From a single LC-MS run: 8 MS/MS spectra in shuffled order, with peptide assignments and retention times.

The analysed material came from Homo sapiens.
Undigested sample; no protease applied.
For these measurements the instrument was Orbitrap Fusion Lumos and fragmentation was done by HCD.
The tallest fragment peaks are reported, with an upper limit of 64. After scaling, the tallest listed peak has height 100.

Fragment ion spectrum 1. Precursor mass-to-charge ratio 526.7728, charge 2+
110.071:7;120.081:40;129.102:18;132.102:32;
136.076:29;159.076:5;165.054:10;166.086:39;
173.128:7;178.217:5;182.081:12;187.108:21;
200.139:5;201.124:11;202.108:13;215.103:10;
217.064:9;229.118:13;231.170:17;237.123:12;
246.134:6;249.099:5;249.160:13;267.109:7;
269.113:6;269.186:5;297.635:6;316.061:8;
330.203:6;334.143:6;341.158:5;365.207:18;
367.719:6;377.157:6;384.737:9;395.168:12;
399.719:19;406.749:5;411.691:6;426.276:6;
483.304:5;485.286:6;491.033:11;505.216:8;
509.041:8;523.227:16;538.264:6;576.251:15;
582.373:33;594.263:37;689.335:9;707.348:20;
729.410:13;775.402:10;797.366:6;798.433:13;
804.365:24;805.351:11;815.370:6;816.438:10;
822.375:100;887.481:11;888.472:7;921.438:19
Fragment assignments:
H immonium 110.071
y1 132.102
DV-CO internal 187.108
LD-CO internal 201.124
DV internal 215.103
LD internal 229.118
y2 231.170
b2-H2O 249.099
b2 267.109
b5^2 297.635
b3-H2O 377.157
b3 395.168
b7^2 411.691
b4-H2O 505.216
b4 523.227
b5-H2O 576.251
b5 594.263
b6-H2O 689.335
b6 707.348
b7-H2O 804.365
b7-NH3 805.351
b7 822.375
b8 921.438
Best candidate: EHQQALDVL
Assignment confidence: 99%
Could also be: none found
Likely co-fragmented peptide: RVLGGVM[+15.9949]SAF (2+), giving y1 166.086, y2 237.123, b5 483.304, b6 582.373, b7 729.410, b8 816.438, b9 887.481
Eluted at 57.1 min

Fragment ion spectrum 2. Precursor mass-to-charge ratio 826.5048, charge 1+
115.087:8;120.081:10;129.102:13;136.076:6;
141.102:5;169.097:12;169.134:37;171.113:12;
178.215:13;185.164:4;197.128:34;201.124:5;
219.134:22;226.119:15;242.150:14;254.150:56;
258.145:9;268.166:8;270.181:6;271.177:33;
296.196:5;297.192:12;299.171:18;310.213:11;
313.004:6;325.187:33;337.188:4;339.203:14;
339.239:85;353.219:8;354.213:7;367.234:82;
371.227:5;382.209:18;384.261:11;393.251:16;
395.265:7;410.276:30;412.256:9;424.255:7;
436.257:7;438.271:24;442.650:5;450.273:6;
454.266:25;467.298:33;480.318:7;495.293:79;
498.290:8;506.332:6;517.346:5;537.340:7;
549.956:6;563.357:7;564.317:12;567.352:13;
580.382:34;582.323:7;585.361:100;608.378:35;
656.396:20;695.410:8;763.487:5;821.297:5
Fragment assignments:
b2 171.113
y2-H2O 201.124
y2 219.134
GAP internal 226.119
b3 242.150
PVG internal 254.150
GIS internal 258.145
APV internal 268.166
VGI internal 270.181
GAPV internal 325.187
b4 339.203
PVGI internal 367.234
y4-H2O 371.227
a5 410.276
b5 438.271
PVGIS internal 454.266
a6 467.298
b6 495.293
y6-H2O 567.352
a7 580.382
y6 585.361
b7 608.378
y7 656.396
b8 695.410
Best candidate: IGAPVGISL
Assignment confidence: 99%
Could also be: none found
Eluted at 78.3 min

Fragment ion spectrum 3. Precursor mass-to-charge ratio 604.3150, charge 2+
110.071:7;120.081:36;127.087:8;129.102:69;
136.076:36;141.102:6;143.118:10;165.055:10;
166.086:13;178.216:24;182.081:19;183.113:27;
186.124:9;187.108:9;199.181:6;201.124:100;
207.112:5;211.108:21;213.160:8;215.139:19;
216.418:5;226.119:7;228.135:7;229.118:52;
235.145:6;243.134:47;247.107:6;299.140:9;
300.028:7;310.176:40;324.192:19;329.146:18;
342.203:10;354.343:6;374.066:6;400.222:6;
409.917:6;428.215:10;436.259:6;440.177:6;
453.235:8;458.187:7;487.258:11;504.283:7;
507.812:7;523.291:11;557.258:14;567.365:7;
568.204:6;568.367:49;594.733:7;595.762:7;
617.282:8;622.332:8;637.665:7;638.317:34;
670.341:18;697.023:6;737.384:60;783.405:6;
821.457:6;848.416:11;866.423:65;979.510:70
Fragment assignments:
Y immonium 136.076
y1 182.081
a2 201.124
b2-H2O 211.108
VL internal 213.160
LE-CO internal 215.139
b2 229.118
LE internal 243.134
y2 310.176
b3-H2O 324.192
VDN internal 329.146
b3 342.203
VDNV internal 428.215
b4-H2O 453.235
EVDN internal 458.187
y4 523.291
y5 638.317
y6 737.384
y7-H2O 848.416
y7 866.423
y8 979.510
Best candidate: EVLEVDNVKY
Assignment confidence: 99%
Could also be: none found
Eluted at 58.4 min

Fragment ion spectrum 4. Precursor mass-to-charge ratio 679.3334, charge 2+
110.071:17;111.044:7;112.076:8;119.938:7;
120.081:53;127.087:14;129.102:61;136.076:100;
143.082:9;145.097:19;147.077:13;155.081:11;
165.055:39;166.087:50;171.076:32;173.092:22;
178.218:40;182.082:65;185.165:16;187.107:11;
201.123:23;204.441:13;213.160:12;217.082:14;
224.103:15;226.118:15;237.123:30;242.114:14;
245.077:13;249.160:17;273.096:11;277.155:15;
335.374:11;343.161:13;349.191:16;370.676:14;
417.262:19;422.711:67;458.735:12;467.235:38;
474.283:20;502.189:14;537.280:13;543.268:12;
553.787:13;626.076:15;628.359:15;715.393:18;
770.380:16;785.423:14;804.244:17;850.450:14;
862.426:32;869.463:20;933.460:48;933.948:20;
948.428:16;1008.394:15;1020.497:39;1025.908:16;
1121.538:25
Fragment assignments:
F immonium 120.081
y1 166.087
PGS-H2O internal 224.103
y2 237.123
PGS internal 242.114
b7-H2O^2 349.191
b3 417.262
b8-H2O^2 422.711
b9^2 467.235
b4 474.283
b6 628.359
b7 715.393
b8 862.426
b9-CH4SO 869.463
b9 933.460
b10 1020.497
b11 1121.538
Best candidate: RIFGPGSM[+15.9949]ASTAF
Assignment confidence: 99%
Could also be: none found
Eluted at 61.0 min

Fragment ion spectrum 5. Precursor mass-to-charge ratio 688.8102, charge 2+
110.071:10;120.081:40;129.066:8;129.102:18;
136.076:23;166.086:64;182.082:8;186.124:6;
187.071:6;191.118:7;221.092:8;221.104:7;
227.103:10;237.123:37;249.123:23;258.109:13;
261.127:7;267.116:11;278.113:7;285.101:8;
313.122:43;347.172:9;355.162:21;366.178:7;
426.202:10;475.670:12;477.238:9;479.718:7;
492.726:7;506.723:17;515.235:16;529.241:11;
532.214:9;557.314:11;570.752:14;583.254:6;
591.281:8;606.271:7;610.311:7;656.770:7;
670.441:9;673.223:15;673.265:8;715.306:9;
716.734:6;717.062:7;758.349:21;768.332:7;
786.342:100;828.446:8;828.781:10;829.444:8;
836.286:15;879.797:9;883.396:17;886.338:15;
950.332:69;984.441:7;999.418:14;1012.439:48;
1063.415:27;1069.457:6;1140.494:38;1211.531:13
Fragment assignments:
H immonium 110.071
F immonium 120.081
b2 129.066
Y immonium 136.076
y1 166.086
GE internal 187.071
PE internal 227.103
y2 237.123
b3 258.109
y3-H2O 347.172
PEQ internal 355.162
DHL internal 366.178
PEQA internal 426.202
b9^2 506.723
YDHL internal 529.241
b10^2 570.752
y5 591.281
b11^2 606.271
b6 673.265
a7 758.349
b7-H2O 768.332
b7 786.342
b8 883.396
a9 984.441
b9 1012.439
b10 1140.494
b11 1211.531
Best candidate: AGEYDHLPEQAF
Assignment confidence: 99%
Could also be: none found
Eluted at 61.6 min

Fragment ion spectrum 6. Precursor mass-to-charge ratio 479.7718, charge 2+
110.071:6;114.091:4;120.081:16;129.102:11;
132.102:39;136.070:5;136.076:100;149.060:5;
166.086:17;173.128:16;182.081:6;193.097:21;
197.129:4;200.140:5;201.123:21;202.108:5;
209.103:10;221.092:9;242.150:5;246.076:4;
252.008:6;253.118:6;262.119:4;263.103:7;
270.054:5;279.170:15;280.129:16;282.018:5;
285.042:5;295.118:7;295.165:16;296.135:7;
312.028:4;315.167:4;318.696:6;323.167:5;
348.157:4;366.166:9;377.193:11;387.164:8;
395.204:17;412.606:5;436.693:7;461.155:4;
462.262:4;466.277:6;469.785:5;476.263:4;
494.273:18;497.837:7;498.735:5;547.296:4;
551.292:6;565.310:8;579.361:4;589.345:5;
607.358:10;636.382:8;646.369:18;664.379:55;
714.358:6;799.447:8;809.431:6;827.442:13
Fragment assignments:
H immonium 110.071
y1-H2O 114.091
y1 132.102
Y immonium 136.076
GY-CO internal 193.097
b2 209.103
GY internal 221.092
y2 295.165
b3 296.135
b4-H2O 377.193
b4 395.204
a5 466.277
b5-H2O 476.263
b5 494.273
a6 579.361
b6-H2O 589.345
b6 607.358
a7 636.382
b7-H2O 646.369
b7 664.379
a8 799.447
b8-H2O 809.431
b8 827.442
Best candidate: AHSVVLGYL
Assignment confidence: 99%
Could also be: none found
Eluted at 69.2 min

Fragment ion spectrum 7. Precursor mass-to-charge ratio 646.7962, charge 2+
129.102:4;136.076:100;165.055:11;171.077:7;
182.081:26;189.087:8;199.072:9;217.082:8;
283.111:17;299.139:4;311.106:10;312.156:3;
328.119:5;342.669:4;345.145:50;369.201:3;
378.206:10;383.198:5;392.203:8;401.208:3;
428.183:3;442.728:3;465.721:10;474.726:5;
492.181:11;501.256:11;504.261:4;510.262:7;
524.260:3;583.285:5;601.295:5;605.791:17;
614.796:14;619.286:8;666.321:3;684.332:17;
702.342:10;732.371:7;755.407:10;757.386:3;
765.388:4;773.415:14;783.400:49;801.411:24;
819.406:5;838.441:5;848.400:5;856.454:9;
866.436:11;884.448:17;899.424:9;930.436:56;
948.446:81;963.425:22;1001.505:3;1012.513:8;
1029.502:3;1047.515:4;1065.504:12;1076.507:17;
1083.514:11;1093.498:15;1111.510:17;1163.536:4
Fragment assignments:
Y immonium 136.076
y1 182.081
a2 189.087
b2-H2O 199.072
b2 217.082
M[+15.9949]Y-CO internal 283.111
M[+15.9949]Y internal 311.106
b3-H2O 312.156
b6-H2O^2 342.669
y2 345.145
b7-H2O^2 392.203
b7^2 401.208
y3-CH4SO 428.183
b8-H2O^2 465.721
b8^2 474.726
y3 492.181
RTVM[+15.9949] internal 504.261
b5-H2O 583.285
b5 601.295
precursor-CH4SO^2 614.796
b6-H2O 684.332
b6 702.342
a7 773.415
b7-H2O 783.400
b7 801.411
y6 848.400
b8-CH4SO 884.448
y7-CH4SO 899.424
b8-H2O 930.436
b8 948.446
y7 963.425
y8-CH4SO 1012.513
b9-CH4SO 1047.515
y8 1076.507
a9 1083.514
b9-H2O 1093.498
b9 1111.510
y9 1163.536
Best candidate: ESIDRTVM[+15.9949]YY
Assignment confidence: 99%
Could also be: none found
Eluted at 51.5 min

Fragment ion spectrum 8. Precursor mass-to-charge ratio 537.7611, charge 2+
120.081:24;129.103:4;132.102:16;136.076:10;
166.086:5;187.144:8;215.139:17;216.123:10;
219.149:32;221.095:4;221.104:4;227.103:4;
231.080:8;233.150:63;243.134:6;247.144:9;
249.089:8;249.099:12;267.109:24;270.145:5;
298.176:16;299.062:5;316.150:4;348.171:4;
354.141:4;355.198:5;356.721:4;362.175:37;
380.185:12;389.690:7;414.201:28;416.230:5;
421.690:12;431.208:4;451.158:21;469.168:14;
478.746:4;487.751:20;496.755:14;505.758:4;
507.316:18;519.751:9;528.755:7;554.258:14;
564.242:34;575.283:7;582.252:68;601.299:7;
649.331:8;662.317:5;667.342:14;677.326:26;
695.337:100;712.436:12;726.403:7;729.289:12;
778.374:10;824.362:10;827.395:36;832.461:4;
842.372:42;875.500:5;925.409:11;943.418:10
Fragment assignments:
y1 132.102
y2-H2O 215.139
M[+15.9949]T-CO internal 221.095
M[+15.9949]T-H2O internal 231.080
y2 233.150
M[+15.9949]T internal 249.089
b2-H2O 249.099
b2 267.109
SDL internal 316.150
b6^2 348.171
b3 354.141
y3-H2O 362.175
y3 380.185
b7^2 421.690
b4-H2O 451.158
b4 469.168
precursor-CH4SO^2 505.758
precursor-H2O^2 528.755
a5 554.258
b5-H2O 564.242
b5 582.252
a6 667.342
b6-H2O 677.326
b6 695.337
b7-CH4SO 778.374
b7-H2O 824.362
b7 842.372
b8-H2O 925.409
b8 943.418
Best candidate: EHSDLIM[+15.9949]TL
Assignment confidence: 99%
Could also be: none found
Eluted at 60.2 min